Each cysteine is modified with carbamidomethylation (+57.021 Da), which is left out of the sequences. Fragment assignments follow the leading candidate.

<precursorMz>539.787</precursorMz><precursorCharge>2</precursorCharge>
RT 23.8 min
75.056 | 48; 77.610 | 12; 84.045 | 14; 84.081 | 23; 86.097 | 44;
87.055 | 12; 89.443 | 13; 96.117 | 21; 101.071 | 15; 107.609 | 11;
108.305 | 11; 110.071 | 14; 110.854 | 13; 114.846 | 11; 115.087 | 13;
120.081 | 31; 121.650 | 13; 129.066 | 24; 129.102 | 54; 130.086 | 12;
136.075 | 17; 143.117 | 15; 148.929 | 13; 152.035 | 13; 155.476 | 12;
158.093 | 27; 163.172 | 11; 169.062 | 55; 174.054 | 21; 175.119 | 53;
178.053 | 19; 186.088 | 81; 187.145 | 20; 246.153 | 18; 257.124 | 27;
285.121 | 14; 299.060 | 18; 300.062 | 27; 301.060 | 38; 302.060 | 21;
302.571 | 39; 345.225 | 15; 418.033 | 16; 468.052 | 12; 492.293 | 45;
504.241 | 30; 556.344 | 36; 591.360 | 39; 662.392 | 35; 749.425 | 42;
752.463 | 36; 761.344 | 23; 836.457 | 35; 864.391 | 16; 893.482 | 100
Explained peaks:
imm. Q-NH3	84.045
imm. Q	101.071
imm. F	120.081
a2	158.093
b2-NH3	169.062
y1	175.119
b2	186.088
y2	246.153
y3	345.225
y4	492.293
y5	591.360
y6	662.392
y7	749.425
y8	836.457
y9	893.482
Suggested sequence: GQGSSAVFVAR
Probability: 0.99
Theoretical neutral mass: 1077.5567 Da
Share of listed intensity explained: 42%
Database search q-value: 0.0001
Protein: Coatomer subunit alpha (ASPBRDRAFT_196184, A0A1L9UK38)
Residues: 423-433
Precursor neutral mass: 1077.559 Da
Order not fixed by the main ion series: G1-Q2

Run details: The specimen is from Aspergillus brasiliensis CBS 101740. Recorded for this sample: strain: CBS 101740; material: conidia; treatment: untreated control; dose: 0 J/cm2. Digestion of the proteins employed trypsin. Spectrometer: Q Exactive HF.